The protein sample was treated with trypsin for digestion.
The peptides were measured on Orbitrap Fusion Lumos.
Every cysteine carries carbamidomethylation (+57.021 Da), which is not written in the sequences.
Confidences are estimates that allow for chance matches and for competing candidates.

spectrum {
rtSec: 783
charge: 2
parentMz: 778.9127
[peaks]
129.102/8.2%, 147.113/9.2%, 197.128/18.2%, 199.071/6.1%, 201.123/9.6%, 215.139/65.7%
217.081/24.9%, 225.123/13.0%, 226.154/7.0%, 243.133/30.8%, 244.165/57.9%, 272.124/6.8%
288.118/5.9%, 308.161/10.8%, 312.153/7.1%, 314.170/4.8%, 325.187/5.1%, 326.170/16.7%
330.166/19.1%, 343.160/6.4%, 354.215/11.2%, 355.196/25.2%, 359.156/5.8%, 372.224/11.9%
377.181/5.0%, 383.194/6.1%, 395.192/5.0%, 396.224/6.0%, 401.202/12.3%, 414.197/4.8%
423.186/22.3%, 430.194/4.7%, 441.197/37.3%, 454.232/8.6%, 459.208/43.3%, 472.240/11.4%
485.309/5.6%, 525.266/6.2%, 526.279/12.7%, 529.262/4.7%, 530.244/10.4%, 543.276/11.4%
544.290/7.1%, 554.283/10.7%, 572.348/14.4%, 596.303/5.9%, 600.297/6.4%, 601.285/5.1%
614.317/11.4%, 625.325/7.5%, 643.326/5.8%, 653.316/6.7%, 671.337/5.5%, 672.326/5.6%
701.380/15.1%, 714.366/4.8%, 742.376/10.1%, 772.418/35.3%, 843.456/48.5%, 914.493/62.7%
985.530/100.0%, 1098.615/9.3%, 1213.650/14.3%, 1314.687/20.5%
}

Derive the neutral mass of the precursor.
The calculation (m/z − 1.00728) × 2 returns 1555.811 Da.

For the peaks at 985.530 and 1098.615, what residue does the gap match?
Spacing 113.085 -> leucine or isoleucine (L/I), residue mass 113.084.

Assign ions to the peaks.
147.113 -> y1 +K; 244.165 -> y2 +P; 372.224 -> y3 +Q; 485.309 -> y4 +L; 701.380 -> y6 +ES; 772.418 -> y7 +A; 843.456 -> y8 +A; 914.493 -> y9 +A; 985.530 -> y10 +A; 1098.615 -> y11 +I; 1213.650 -> y12 +D; 1314.687 -> y13 +T; 243.133 -> b2 +EI; 459.208 -> b4 +TD; 643.326 -> b6 +IA; 714.366 -> b7 +A; 129.102 -> y1-H2O; 226.154 -> y2-H2O; 354.215 -> y3-H2O; 355.196 -> y3-NH3; 225.123 -> b2-H2O; 326.170 -> b3-H2O; 441.197 -> b4-H2O; 554.283 -> b5-H2O; 625.325 -> b6-H2O; 215.139 -> a2; 199.071 -> internal-TD-H2O; 201.123 -> internal-SL; 217.081 -> internal-TD; 272.124 -> internal-AAE; 288.118 -> internal-AES; 312.153 -> internal-ITD-H2O; 330.166 -> internal-ITD; 343.160 -> internal-AAAE; 359.156 -> internal-AAES; 401.202 -> internal-TDIA

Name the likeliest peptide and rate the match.
  EITDIAAAAESLQPK (confidence 0.99)

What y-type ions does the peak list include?
y1, y2, y3, y4, y6, y7, y8, y9, y10, y11, y12 and y13.

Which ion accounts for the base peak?
The ion y10 gives the peak at m/z 985.530; it corresponds to the last 10 residues (AAAAESLQPK), charge 1+.

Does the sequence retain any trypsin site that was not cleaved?
No missed cleavages.